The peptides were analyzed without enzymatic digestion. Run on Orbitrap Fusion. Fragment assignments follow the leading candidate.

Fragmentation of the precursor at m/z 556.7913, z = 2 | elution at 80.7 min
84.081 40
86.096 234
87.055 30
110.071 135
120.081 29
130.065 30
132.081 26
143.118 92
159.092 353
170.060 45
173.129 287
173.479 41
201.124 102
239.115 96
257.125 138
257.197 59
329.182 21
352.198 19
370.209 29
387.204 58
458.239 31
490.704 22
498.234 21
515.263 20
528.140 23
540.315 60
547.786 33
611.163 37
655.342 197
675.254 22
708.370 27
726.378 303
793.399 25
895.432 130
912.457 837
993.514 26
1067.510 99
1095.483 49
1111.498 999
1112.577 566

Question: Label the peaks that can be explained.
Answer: 257.125 [y2]; 370.209 [y3]; 540.315 [y5]; 655.342 [y6]; 726.378 [y7]; 912.457 [y8]; 201.124 [b2]; 387.204 [b3]; 458.239 [b4]; 993.514 [b9]; 239.115 [y2-H2O]; 352.198 [y3-H2O]; 708.370 [y7-H2O]; 173.129 [a2]; 547.786 [precursor-H2O^2]; 1112.577 [precursor]; 86.096 [immonium L/I]; 110.071 [immonium H]; 159.092 [immonium W]

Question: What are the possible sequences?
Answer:
1. SLWADGLIHT - 99%

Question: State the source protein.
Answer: Phosphatidylinositol-3,5-bisphosphate 3-phosphatase MTMR14 (MTMR14, Q8NCE2), residues 347 to 356.

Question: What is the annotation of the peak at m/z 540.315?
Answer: The ion y5 accounts for m/z 540.315: the last 5 residues (GLIHT), charge 1+.